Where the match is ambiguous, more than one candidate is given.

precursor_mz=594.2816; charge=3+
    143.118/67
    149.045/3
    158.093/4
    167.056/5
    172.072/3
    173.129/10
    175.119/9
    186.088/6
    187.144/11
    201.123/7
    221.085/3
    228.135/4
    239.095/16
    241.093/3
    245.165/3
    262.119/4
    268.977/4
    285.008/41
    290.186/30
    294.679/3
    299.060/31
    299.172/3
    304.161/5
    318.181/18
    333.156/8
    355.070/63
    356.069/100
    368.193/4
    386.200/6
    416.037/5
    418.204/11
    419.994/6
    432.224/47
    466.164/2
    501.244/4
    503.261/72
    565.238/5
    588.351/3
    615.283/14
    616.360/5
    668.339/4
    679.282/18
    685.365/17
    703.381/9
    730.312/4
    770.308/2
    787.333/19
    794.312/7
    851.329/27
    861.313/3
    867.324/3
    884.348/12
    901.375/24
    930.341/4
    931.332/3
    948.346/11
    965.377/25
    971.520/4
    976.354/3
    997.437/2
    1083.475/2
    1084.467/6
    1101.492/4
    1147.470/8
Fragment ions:
175.119,y1
304.161,y2
418.204,y3
565.238,y4
679.282,y5
794.312,y6
851.329,y7
965.377,y8
318.181,b2
432.224,b3
503.261,b4
703.381,b6
158.093,y1-NH3
501.244,y4-CH4SO
615.283,y5-CH4SO
730.312,y6-CH4SO
787.333,y7-CH4SO
901.375,y8-CH4SO
948.346,y8-NH3
1101.492,y10-CH4SO
1147.470,y10-H2O
685.365,b6-H2O
143.118,a1
290.186,a2
172.072,internal NG
173.129,internal IS-CO
186.088,internal NA
201.123,internal IS
228.135,internal LN
262.119,internal FN
299.172,internal NAI
333.156,internal FNA
386.200,internal NAIS
Sequence: [Carbamidomethyl]-IFNAISLNGDNM[Oxidation]NER (75%)
Neutral mass: 1779.823 Da

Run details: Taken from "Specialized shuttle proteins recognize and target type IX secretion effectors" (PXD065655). Source organism: Flavobacterium johnsoniae. Recorded for this sample: strain: CJ1827 (streptomycin-resistant derivative of ATCC 17061); material: cell lysate; medium: Casitone Yeast Extract (CYE); extract: anti-GFP co-immunoprecipitation after DSSO cross-linking. Proteins were digested with trypsin. The peptides were measured on Q Exactive Plus. Peaks come from MaxQuant's processed lists, in which most multiply charged fragments are given as 1+.